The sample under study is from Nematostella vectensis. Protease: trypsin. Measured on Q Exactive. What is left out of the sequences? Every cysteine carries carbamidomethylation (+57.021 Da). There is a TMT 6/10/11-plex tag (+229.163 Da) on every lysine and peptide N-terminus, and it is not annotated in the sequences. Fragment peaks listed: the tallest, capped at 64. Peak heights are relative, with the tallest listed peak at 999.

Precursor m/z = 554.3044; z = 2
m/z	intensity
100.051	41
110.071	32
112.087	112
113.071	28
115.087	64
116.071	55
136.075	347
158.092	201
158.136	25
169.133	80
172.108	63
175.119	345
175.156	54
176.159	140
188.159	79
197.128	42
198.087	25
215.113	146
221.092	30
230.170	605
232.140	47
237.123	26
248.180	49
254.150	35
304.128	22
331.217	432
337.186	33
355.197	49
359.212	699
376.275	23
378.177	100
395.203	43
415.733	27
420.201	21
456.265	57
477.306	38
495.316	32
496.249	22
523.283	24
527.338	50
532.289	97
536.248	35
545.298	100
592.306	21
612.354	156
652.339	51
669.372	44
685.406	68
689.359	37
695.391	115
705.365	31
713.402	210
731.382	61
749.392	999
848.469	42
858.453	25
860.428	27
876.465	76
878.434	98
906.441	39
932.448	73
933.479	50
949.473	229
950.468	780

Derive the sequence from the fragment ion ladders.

Neutral precursor mass: 1106.594 Da, from m/z 554.3044 at charge 2+.

For the y series, read from the C-terminus and start from water plus a proton (19.018):
y1 175.119: +156.101 = R
y2 232.140: +57.021 = G
y3 395.203: +163.063 = Y
y4 496.249: +101.046 = T
y(n) 652.339: +156.090 = a gap (could be R, or G + V, in either order)
y(n) 749.392: +97.053 = P
Between the last y ion and the whole peptide (MH+): 358.21 = E with the terminal +229.16

The b-ion series, read from the N-terminus, with a start of 1.007 (one proton):
b1 359.212: +358.205 = E with the terminal +229.16
b2 456.265: +97.053 = P
b(n) 612.354: +156.089 = a gap (could be R, or G + V, in either order)
b(n) 713.402: +101.048 = T
b(n) 876.465: +163.063 = Y
b(n) 933.479: +57.014 = G
Going from the last b ion to the whole peptide (MH+ minus water): 156.11 = R

Reading, N- to C-terminus: EP<156.089>TYGR (unresolved stretches are given as masses).

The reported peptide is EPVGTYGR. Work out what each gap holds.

VG accounts for the 156.089 gap (calc. 156.090).
Calculated mass 1106.592 Da; observed 1106.594 Da.

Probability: 0.99
Peak assignments: y7 = 749.392; b1 = 359.212; cleaved tag = 230.170; a1 = 331.217; immonium Y = 136.075; y1 = 175.119; b5 = 713.402; y1-NH3 = 158.092; b4 = 612.354; y2-NH3 = 215.113; b5-H2O = 695.391; immonium R-NH3 = 112.087; p-H2O++ = 545.298; y3-NH3 = 378.177; internal-PV-CO = 169.133; b6 = 876.465; a5 = 685.406; y7-H2O = 731.382; b2 = 456.265; y6 = 652.339; b7 = 933.479; a3 = 527.338; internal-PVGT = 355.197; y2 = 232.140; y3 = 395.203; a6 = 848.469; internal-PV = 197.128; y5-NH3 = 536.248; internal-PVG = 254.150; internal-YG = 221.092; b6-H2O = 858.453; y4 = 496.249